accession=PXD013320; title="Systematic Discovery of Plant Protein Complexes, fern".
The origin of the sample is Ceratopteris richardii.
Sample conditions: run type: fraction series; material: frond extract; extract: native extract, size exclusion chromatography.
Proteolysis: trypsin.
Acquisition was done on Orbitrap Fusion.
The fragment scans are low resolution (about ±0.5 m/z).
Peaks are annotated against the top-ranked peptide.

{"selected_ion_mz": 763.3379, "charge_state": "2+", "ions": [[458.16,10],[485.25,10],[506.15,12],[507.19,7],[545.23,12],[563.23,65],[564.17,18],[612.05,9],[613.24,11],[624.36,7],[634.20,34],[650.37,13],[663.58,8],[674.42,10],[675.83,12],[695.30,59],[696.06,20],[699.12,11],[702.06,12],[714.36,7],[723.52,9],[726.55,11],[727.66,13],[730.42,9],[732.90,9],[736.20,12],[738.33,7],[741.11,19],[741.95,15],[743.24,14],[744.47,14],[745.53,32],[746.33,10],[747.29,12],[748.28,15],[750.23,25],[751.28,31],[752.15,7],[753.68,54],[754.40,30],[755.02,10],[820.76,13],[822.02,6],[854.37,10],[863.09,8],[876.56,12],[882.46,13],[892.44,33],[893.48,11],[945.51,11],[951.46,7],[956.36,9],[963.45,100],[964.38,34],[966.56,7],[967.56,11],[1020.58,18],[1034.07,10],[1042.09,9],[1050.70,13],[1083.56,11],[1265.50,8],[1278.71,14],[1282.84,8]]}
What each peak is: y(10) = 963.45, y(6) or b(6) = 563.23, y(10) iso1 = 964.38, y(7) = 634.20, b(9) = 892.44, p-18(2+) = 754.40, b(11) = 1020.58, b(7) = 650.37, y(5) = 506.15, b(6)-18 or y(6)-18 = 545.23, y(9) = 876.56, y(8) = 747.29, b(9) iso1 = 893.48, b(10)-18 or y(10)-18 = 945.51, b(5)-18 = 458.16
Best candidate: FGSPSSSELAGPSSES
How sure: highly likely, 90%
Elemental formula: C63H96N16O28; Calculated monoisotopic mass: 1524.6580 Da; Mass error: +2.1 ppm; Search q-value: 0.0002; Protein: Large ribosomal subunit protein uL15/eL18 domain-containing protein (KP509_25G066500, A0A8T2RR41); Position in protein: 250-265; Protein's organism: Ceratopteris richardii